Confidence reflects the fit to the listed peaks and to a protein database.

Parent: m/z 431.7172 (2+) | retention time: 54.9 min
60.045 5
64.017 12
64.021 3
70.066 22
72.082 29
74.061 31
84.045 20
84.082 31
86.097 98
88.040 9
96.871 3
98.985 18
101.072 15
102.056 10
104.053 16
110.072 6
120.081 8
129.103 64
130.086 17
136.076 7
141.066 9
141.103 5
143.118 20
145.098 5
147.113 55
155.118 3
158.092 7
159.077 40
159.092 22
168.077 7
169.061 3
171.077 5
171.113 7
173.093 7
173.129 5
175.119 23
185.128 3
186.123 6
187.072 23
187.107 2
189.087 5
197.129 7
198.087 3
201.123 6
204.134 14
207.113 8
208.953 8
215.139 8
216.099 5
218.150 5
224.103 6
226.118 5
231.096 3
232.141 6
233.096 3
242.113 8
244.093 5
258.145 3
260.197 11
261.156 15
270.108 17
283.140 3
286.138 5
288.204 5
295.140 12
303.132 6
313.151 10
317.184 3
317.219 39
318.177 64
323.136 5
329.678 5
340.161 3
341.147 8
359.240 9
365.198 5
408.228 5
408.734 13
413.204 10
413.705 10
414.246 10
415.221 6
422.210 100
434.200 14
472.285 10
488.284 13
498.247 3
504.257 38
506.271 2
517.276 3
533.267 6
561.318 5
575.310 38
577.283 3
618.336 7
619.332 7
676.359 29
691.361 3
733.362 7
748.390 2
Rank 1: DATSEAIR (99%)
Precursor mass error: +0.7 ppm | Share of listed intensity explained: 29% | Bond coverage: 6 of 7 | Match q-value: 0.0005 | Observed mass: 861.420 Da | Order taken from the database: D1-A2
Peak labels: imm. S 60.045 | imm. T 74.061 | imm. E-18 84.045 | imm. L/I 86.097 | a_1 88.040 | imm. E 102.056 | y_1-17 158.092 | a_2 159.077 | b_2-18 169.061 | y_1 175.119 | b_2 187.072 | b_3-18 270.108 | y_2 288.204 | y_6-18^2 329.678 | y_3 359.240 | y_7-18^2 365.198 | y_4 488.284 | y_5 575.310 | y_6 676.359

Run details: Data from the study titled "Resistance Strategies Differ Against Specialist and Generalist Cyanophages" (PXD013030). Conditions of this sample: organism: Synechococcus; treatment: cyanophage infection. Cleavage enzyme: trypsin. Acquired on Q Exactive with HCD.